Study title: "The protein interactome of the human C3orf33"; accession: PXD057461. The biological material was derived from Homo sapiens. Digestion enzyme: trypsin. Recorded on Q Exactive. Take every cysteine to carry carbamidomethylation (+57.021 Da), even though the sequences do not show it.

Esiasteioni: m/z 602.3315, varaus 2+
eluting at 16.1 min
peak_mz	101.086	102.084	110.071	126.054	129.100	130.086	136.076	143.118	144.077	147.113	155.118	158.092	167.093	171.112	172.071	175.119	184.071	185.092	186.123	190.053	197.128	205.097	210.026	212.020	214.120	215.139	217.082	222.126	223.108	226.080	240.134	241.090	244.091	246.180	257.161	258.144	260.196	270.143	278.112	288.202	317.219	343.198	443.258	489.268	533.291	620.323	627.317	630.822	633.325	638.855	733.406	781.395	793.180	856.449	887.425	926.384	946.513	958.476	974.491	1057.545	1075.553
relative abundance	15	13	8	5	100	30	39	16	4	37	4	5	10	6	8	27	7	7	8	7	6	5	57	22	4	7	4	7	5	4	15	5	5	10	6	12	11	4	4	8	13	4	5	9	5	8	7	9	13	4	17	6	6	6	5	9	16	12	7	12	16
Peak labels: 147.113 is y1 +K | 246.180 is y2 +V | 317.219 is y3 +A | 533.291 is y5 +SE | 620.323 is y6 +S | 733.406 is y7 +L | 946.513 is y9 +NV | 1075.553 is y10 +E | 258.144 is b2 +KE | 958.476 is b9 | 1057.545 is b10 +V | 129.100 is y1-H2O | 130.086 is y1-NH3 | 240.134 is b2-H2O
Peptide: KENVLSSEAVK - secure, 99%
PTMs: none | Chemical formula: C51H90N14O19 | Precursor error: -1.8 ppm | Cleavages seen: 8 of 10 | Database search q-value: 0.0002 | Protein match: Very large A-kinase anchor protein (CRYBG3, Q68DQ2) | Protein positions: 62-72 | Species: Homo sapiens | Precursor neutral mass: 1202.648 Da | Order taken from the database: N3-V4, S7-E8